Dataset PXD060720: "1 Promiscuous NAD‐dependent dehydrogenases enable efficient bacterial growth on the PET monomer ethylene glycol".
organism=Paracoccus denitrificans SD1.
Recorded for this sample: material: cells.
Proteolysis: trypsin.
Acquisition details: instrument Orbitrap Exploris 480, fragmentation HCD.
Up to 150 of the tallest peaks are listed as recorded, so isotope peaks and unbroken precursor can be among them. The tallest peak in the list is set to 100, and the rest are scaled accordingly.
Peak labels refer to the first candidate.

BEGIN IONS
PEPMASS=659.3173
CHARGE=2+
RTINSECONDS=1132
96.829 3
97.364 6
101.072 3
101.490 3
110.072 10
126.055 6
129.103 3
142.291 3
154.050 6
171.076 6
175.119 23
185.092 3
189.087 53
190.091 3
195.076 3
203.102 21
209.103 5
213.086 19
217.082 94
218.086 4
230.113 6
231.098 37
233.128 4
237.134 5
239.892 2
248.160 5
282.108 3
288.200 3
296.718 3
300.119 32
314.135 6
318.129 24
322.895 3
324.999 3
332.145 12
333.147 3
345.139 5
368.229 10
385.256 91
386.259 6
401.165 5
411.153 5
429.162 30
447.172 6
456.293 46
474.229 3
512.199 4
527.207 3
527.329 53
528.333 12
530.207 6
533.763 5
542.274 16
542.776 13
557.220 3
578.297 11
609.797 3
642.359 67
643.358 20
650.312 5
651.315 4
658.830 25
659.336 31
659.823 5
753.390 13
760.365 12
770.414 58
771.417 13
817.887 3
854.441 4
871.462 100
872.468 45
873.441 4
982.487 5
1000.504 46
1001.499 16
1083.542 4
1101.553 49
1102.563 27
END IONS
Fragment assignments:
* 175.119 = y1 +R
* 288.200 = y2 +L
* 385.256 = y3 +P
* 456.293 = y4 +A
* 527.329 = y5 +A
* 642.359 = y6 +D
* 770.414 = y7 +Q
* 871.462 = y8 +T
* 1000.504 = y9 +E
* 1101.553 = y10 +T
* 217.082 = b2 +SE
* 318.129 = b3 +T
* 447.172 = b4 +E
* 368.229 = y3-NH3
* 753.390 = y7-NH3
* 854.441 = y8-NH3
* 982.487 = y9-H2O
* 1083.542 = y10-H2O
* 542.274 = y10-H2O(2+)
* 300.119 = b3-H2O
* 429.162 = b4-H2O
* 530.207 = b5-H2O
* 189.087 = a2
* 650.312 = parent-H2O(2+)
* 203.102 = int(ET-CO)
* 213.086 = int(ET-H2O)
* 230.113 = int(TQ)
* 231.098 = int(ET)
* 314.135 = int(TET-H2O)
* 332.145 = int(TET)
* 345.139 = int(TQD)
* 101.072 = Q immonium
* 190.091 = a2 isotope
* 218.086 = b2 isotope
* 333.147 = int(TET) isotope
* 386.259 = y3 isotope
* 528.333 = y5 isotope
* 542.776 = y10-H2O(2+) isotope
* 643.358 = y6 isotope
* 771.417 = y7 isotope
* 872.468 = y8 isotope
* 1102.563 = y10 isotope
Rank 1: SETETQDAAPLR, very high, 99%
PTMs: none; Formula: C53H88N16O23; Calculated mass: 1316.6208 Da; Error: -0.6 ppm; Share of listed intensity explained: 83%; Bonds covered: 10 of 11; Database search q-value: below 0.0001; Protein: Lipid A biosynthesis acyltransferase (Pden_1273, A1B1I4); Species: Paracoccus denitrificans; Neutral mass: 1316.620 Da